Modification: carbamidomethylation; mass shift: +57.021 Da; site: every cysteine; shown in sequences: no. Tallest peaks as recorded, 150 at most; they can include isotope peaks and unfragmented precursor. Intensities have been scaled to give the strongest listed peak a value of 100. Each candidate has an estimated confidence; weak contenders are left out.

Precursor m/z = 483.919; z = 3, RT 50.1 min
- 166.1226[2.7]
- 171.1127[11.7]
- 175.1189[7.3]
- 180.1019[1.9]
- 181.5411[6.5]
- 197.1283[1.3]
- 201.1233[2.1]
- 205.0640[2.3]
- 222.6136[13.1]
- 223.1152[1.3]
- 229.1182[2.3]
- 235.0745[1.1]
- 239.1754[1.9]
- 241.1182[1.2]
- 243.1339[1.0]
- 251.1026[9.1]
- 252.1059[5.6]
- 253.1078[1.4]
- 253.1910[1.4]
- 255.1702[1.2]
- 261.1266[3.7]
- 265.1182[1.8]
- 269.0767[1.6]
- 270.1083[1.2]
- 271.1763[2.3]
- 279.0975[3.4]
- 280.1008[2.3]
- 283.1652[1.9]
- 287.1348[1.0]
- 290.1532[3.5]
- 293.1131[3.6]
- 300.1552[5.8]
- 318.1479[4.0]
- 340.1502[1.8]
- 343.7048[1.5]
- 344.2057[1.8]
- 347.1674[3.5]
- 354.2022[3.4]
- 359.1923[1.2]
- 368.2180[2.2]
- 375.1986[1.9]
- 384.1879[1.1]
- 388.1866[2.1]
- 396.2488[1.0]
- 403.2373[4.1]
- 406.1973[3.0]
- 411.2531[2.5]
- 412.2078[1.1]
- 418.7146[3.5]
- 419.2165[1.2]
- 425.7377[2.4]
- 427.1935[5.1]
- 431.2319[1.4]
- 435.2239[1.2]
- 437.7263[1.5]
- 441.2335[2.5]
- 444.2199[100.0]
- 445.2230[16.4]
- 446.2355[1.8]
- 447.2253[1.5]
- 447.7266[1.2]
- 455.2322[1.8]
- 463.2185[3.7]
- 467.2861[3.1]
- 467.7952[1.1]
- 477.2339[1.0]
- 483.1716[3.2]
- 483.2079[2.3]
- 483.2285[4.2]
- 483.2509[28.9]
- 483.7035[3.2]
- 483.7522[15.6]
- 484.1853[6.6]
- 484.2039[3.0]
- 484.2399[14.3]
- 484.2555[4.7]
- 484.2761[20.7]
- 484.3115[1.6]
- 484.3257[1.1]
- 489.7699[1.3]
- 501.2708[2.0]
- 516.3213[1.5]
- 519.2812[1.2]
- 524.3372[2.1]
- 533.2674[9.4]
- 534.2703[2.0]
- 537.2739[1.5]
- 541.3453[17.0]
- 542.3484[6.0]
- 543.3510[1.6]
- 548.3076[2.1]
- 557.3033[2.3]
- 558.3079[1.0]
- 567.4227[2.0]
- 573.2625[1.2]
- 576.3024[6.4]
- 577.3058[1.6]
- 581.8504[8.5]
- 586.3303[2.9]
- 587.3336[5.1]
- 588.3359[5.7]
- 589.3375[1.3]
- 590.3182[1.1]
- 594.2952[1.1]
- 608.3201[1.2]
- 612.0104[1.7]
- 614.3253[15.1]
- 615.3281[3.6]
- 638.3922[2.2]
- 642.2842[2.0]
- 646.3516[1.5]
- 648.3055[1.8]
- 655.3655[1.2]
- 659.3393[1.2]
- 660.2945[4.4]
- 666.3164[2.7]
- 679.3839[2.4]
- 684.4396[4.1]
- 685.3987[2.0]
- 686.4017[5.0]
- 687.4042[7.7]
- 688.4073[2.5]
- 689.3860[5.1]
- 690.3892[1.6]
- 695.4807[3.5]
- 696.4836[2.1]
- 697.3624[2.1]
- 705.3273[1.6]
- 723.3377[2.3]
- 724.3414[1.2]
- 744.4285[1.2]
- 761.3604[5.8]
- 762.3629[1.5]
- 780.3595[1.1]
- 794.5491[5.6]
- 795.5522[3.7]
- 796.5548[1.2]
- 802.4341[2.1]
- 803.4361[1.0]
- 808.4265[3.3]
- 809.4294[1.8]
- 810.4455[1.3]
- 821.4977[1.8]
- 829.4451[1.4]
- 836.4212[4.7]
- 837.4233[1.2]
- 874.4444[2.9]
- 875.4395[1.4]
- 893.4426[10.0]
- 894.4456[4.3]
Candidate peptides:
- AVEYLLM[Oxidation]GIPGDR | 0.99
Matched intensity: 44%
Backbone bonds with an ion: 10 of 12
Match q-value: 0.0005
Taxon: Homo sapiens
Precursor neutral mass: 1448.735 Da
Order not shown by the fragments: A1-V2, G11-D12
Fragment assignments:
171.1127  b2
175.1189  y1
201.1233  VE-CO internal
205.0640  M[Oxidation]G internal
222.6136  y4^2+
223.1152  y4^2+ 13C
229.1182  VE internal
261.1266  LM[Oxidation] internal
265.1182  EY-CO internal
270.1083  PGD internal
293.1131  EY internal
300.1552  b3
318.1479  LM[Oxidation]G internal
347.1674  y3
388.1866  EYL-H2O internal
406.1973  EYL internal
427.1935  y4-NH3
431.2319  LLM[Oxidation]G internal
435.2239  a4
437.7263  y8^2+
444.2199  y4
445.2230  y4 13C
463.2185  b4
519.2812  EYLL internal
537.2739  YLLM[Oxidation] internal
548.3076  a5
557.3033  y5
558.3079  y5 13C
576.3024  b5
577.3058  b5 13C
614.3253  y6
615.3281  y6 13C
689.3860  b6
690.3892  b6 13C
697.3624  y7-CH4SO
761.3604  y7
762.3629  y7 13C
808.4265  a7
809.4294  a7 13C
810.4455  y8-CH4SO
829.4451  b8-CH4SO
836.4212  b7
837.4233  b7 13C
874.4444  y8
893.4426  b8
894.4456  b8 13C

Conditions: Sample organism: Homo sapiens. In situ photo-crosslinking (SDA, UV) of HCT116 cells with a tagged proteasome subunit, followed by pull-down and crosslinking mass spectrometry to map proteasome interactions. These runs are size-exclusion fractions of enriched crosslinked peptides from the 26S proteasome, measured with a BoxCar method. Experimental condition: treatment: in situ SDA crosslinking with UV; fraction: SEC fraction 8. Protease used: trypsin. Data acquired on Orbitrap Eclipse.